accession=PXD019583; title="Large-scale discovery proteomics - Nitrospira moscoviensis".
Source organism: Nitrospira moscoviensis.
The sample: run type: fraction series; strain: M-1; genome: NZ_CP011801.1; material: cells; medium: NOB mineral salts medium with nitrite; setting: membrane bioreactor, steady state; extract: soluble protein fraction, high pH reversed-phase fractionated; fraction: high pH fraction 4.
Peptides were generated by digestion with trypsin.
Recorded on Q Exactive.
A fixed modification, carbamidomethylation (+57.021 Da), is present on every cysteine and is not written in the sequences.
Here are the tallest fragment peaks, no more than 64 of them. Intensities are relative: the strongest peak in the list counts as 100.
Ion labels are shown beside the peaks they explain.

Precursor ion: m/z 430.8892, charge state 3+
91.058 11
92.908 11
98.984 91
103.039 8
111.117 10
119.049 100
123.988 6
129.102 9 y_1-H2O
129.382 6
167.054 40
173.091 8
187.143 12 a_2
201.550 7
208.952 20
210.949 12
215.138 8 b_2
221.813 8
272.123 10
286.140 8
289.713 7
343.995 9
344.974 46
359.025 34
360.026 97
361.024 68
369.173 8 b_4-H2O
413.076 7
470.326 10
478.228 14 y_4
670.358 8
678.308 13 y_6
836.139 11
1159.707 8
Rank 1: TIGDLIAEAMEK - 90%
Formula: C55H95N13O20S; Error: -6.1 ppm; Intensity explained: 9%; Bond coverage: 3 of 11; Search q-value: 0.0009; Observed mass: 1289.646 Da; Stretches of unproven order: T1-I2, G3-I6, A7-E8, A9-K12